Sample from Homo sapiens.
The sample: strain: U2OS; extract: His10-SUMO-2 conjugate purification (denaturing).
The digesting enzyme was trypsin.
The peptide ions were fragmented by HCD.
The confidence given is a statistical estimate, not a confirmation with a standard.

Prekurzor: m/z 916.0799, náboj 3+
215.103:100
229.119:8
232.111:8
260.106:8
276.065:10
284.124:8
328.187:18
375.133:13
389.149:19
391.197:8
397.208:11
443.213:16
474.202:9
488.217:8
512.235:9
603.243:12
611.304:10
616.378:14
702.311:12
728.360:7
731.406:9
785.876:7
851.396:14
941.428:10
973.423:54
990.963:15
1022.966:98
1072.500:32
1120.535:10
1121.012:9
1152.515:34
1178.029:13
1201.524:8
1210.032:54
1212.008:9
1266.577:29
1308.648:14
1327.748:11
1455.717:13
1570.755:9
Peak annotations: 616.378: y(5); 731.406: y(6) +D; 1308.648: y(11); 1455.717: y(12) +F; 728.360: y(12)^2; 1570.755: y(13) +D; 785.876: y(13)^2; 851.396: y(14)^2 +M; 973.423: y(16)^2 +DE; 1022.966: y(17)^2 +V; 1072.500: y(18)^2 +V; 1152.515: y(19)^2 +C(cam); 1210.032: y(20)^2 +D; 1266.577: y(21)^2 +L; 215.103: b(2) +DV; 328.187: b(3) +L; 443.213: b(4) +D; 603.243: b(5) +C(cam); 702.311: b(6) +V; 941.428: y(16)-CH4SO^2; 990.963: y(17)-CH4SO^2; 1178.029: y(20)-CH4SO^2; 1201.524: y(20)-NH3^2; 229.119: int(LD); 232.111: int(C(cam)V-CO); 260.106: int(C(cam)V); 276.065: int(DC(cam)); 375.133: int(DC(cam)V); 389.149: int(LDC(cam)); 474.202: int(DC(cam)VV); 488.217: int(VLDC(cam))
Candidate: DVLDC(cam)VVDEMDFSTM(ox)ELDEALRK - 99%
Chemical formula: C114H184N28O44S3 | Calculated mass: 2745.2183 Da | Intensity explained: 89% | Protein: IQ motif and SEC7 domain-containing protein 1 (IQSEC1, Q6DN90) | Organism: Homo sapiens | Neutral mass: 2745.218 Da | Residues whose order the peaks leave open: D1-V2, D8-E9, S13-L17, E19-K23